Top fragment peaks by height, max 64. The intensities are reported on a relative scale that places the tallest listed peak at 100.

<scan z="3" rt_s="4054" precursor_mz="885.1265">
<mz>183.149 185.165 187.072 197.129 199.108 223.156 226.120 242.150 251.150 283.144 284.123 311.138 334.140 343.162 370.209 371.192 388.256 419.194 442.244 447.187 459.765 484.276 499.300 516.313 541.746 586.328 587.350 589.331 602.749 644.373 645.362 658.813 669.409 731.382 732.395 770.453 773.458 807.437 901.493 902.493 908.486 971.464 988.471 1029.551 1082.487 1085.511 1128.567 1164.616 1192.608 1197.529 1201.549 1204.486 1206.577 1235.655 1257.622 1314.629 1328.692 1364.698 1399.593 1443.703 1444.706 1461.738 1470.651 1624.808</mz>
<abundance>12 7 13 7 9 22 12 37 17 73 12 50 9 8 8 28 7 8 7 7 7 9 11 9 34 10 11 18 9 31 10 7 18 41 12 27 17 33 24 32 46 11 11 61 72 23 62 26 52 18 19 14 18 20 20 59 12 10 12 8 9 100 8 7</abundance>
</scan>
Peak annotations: 589.331 is y5, 773.458 is y7 +AL, 902.493 is y8 +E, 1235.655 is y11 +GYL, 1364.698 is y12 +E, 1461.738 is y13 +P, 731.382 is y13++, 1624.808 is y14 +Y, 499.300 is b4, 669.409 is b6 +GL, 770.453 is b7 +T, 901.493 is b8 +M, 1029.551 is b9 +Q, 1192.608 is b10 +Y, 1444.706 is y13-NH3, 442.244 is b8-H2O++, 1164.616 is a10, 284.123 is internal-PEG, 370.209 is internal-ALAN, 447.187 is internal-YPEG
Sequences that fit: {"TRQLGLTMQYPEGYLEALANKEK": 0.99}
Molecular formula: C117H189N31O37S | Calculated mass: 2652.3581 Da | Error: -0.2 ppm | Intensity explained: 36% | Cleavages seen: 11 of 22 | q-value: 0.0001 | From protein: E3 ubiquitin-protein ligase UHRF1 (Uhrf1, Q8VDF2) | Species: Mus musculus | Residues the ladder does not order: T1-L4, G5-L6, G13-L15, A17-L18, A19-K23

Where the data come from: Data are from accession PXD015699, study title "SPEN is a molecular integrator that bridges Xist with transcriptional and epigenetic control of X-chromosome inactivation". The sample originates from Mus musculus. Sample conditions: material: nuclear extract; extract: GFP-trap immunoprecipitate. The enzyme used for digestion was trypsin. Note that the data were acquired on Q Exactive HF-X with HCD fragmentation.